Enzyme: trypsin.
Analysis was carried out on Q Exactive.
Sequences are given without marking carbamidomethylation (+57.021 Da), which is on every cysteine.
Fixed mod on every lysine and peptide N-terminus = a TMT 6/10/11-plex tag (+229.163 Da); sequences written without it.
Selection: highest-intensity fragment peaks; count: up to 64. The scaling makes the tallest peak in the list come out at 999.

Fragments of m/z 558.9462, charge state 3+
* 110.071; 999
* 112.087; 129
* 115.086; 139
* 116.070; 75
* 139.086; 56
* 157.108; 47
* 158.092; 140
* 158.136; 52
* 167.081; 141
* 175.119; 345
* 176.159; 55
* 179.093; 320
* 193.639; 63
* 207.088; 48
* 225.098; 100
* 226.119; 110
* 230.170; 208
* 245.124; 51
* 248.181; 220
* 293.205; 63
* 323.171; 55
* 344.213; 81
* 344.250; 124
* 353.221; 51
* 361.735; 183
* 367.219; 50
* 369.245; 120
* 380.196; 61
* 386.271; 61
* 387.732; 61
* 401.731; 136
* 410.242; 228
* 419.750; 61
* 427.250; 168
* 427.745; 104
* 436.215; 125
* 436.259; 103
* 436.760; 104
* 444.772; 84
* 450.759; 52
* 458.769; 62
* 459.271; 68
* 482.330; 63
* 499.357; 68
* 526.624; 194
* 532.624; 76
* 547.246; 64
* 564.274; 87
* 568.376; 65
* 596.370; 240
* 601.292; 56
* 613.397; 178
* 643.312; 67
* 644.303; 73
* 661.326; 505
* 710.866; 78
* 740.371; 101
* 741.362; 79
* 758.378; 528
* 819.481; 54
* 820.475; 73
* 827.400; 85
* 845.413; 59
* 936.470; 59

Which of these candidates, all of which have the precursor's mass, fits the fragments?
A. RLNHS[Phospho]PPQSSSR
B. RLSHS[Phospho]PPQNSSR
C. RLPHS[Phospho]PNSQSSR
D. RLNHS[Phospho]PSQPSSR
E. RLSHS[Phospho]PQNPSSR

A: RLNHS[Phospho]PPQSSSR. b and y ion matches: 9 for A, 4 for B, 5 for C, 7 for D and 4 for E.

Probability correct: 99%
Assignments: y1 (175.119), y4 (436.215), y5 (564.274), y6 (661.326), y7 (758.378), b1 (386.271), b1++ (193.639), b2 (499.357), b3 (613.397), y1-H2O (157.108), y1-NH3 (158.092), y2-NH3 (245.124), y5-NH3 (547.246), y6-H2O (643.312), y6-NH3 (644.303), y7-H2O (740.371), y8-H3PO4 (827.400), b2-NH3 (482.330), b3-NH3 (596.370), b4-NH3++ (367.219), b5-H3PO4 (819.481), b5-H3PO4++ (410.242), b6-H3PO4++ (458.769), internal PQ (226.119), internal PPQ (323.171), immonium H (110.071), immonium R-NH3 (112.087), cleaved tag (230.170), b6-H3PO4++ 13C (459.271)